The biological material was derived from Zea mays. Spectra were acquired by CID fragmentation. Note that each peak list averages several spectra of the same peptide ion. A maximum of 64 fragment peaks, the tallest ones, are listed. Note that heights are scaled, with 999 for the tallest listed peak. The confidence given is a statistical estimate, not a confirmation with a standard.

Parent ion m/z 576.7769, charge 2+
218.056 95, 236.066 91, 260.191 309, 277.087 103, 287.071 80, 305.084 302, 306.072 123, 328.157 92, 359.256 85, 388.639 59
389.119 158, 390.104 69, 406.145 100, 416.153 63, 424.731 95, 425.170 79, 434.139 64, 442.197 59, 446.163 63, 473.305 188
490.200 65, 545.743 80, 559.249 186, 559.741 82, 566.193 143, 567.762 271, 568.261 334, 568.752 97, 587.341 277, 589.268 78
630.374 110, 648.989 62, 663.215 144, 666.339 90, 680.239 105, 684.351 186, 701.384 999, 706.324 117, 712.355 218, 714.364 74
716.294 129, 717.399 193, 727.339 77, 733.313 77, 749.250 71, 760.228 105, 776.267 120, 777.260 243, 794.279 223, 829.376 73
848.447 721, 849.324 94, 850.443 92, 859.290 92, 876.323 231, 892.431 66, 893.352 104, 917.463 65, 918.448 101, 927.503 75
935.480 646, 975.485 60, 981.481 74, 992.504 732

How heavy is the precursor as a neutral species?
1151.539 Da, where the mass equals 2 times (m/z − 1.00728).

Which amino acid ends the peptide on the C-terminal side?
Lysine, K.

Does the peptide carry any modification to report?
Yes, this peptide has carbamidomethylation on C1.

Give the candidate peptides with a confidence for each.
C[Carbamidomethyl]GSFNNNVLK
Match probability: 99%

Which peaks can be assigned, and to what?
b2 218.056
y2 260.191
a3 277.087
b3-H2O 287.071
b3 305.084
internal NNV 328.157
y3 359.256
y7++ 424.731
b4-H2O 434.139
internal NNNV 442.197
y4 473.305
internal FNNN 490.200
b5 566.193
precursor-H2O++ 567.762
precursor-NH3++ 568.261
precursor-NH3++ isotope 568.752
y5 587.341
b6-NH3 663.215
b6 680.239
y6-NH3 684.351
y6 701.384
b7-H2O 776.267
b7-NH3 777.260
b7 794.279
y7 848.447
b8-NH3 876.323
b8 893.352
y8-H2O 917.463
y8-NH3 918.448
y8 935.480
y9-NH3 975.485
y9 992.504